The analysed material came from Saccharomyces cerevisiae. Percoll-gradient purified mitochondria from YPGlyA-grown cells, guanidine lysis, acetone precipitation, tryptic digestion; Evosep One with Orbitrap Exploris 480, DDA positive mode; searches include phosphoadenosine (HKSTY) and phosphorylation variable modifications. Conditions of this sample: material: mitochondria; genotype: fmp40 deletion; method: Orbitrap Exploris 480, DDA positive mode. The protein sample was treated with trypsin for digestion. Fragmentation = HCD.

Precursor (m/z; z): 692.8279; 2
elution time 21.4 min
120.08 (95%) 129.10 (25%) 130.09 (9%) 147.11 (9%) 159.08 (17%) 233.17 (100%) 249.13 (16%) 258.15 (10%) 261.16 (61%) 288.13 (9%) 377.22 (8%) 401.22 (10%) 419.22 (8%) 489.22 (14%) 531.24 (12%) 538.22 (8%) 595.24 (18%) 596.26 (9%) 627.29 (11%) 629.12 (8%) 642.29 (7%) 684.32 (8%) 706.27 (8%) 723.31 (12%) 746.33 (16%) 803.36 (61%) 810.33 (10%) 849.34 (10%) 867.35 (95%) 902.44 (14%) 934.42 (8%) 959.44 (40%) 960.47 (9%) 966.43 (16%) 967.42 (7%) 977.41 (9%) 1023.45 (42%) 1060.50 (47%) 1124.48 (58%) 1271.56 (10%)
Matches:
#1 IFTGVGSQGM(+15.99)EDK: 0.99
Chemical formula: C58H93N15O22S
Calculated mass: 1383.6340 Da
Mass error: +5.2 ppm
Explained intensity: 89%
Cleavages seen: 10 of 12
Protein: Uncharacterized protein YNR040W (YNR040W, P53736)
Location: 161-173
Protein's organism: Saccharomyces cerevisiae
Neutral mass: 1383.641 Da
Order taken from the database: M10-D12
Interpreted peaks: {"a2+": 233.17, "immonium F": 120.08, "y8+": 867.35, "y8-CH4SO+": 803.36, "b2+": 261.16, "y11+": 1124.48, "y11-CH4SO+": 1060.50, "y10+": 1023.45, "y10-CH4SO+": 959.44, "y1-H2O+": 129.10, "y5+": 595.24, "int(TG)": 159.08, "int(FT)": 249.13, "y9+": 966.43, "y7-CH4SO+": 746.33, "y6+": 723.31, "y5-CH4SO+": 531.24, "y12-H2O++": 627.29, "int(TGV)": 258.15, "y12+": 1271.56, "y7+": 810.33, "y8-H2O+": 849.34, "b4-H2O+": 401.22, "y1+": 147.11, "y1-NH3+": 130.09, "y6-NH3+": 706.27, "y4+": 538.22, "precursor-NH3++": 684.32, "b4+": 419.22}